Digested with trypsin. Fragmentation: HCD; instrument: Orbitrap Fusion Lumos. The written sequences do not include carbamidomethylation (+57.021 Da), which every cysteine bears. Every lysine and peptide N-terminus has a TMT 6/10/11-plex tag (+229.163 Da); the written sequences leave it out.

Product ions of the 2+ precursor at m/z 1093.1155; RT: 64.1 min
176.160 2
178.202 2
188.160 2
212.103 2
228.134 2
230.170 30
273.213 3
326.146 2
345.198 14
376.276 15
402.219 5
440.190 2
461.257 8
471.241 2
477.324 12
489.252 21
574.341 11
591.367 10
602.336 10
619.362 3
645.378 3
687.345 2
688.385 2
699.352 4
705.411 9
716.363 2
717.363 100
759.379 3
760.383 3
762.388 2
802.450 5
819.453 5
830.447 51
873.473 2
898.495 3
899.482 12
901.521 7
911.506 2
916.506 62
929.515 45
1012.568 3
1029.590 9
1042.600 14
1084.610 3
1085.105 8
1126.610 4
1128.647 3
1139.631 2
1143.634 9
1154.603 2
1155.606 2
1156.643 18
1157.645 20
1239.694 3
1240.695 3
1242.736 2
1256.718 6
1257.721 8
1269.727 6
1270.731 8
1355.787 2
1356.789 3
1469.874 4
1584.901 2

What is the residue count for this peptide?
It contains 16 residues.

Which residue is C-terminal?
That is lysine (K).

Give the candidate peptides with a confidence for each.
DGSIDLVINLPNNNTK (prob. 0.99)

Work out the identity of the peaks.
717.363 [b_5], 916.506 [y_6], 830.447 [b_6], 929.515 [b_7], 230.170 [tag ion], 489.252 [b_3], 1157.645 [b_9 13C], 1156.643 [b_9], 376.276 [y_1], 1042.600 [b_8], 345.198 [b_1], 899.482 [y_6-NH3], 477.324 [y_2], 574.341 [y_3-NH3], 602.336 [b_4], 591.367 [y_3], 705.411 [y_4], 1143.634 [y_8], 1029.590 [y_7], 461.257 [a_3], 1257.721 [y_9 13C], 1270.731 [b_10 13C], 901.521 [a_7], 1256.718 [y_9], 1269.727 [b_10], 402.219 [b_2], 802.450 [a_6], 819.453 [y_5], 699.352 [b_5-H2O], 1126.610 [y_8-NH3], 1240.695 [y_9-NH3 13C], 898.495 [y_6-H2O], 1128.647 [a_9], 1239.694 [y_9-NH3], 1084.610 [p-NH3^2+], 1012.568 [y_7-NH3], 688.385 [y_4-NH3], 440.190 [int PNNN], 228.134 [int IN], 911.506 [b_7-H2O], 326.146 [int PNN], 471.241 [b_3-H2O], 1355.787 [y_10], 212.103 [int PN]

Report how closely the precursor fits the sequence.
theoretical_mz=1093.1151; error=+0.4 ppm.

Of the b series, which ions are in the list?
b1, b2, b3, b4, b5, b6, b7, b8, b9 and b10.

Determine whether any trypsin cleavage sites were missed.
It has none.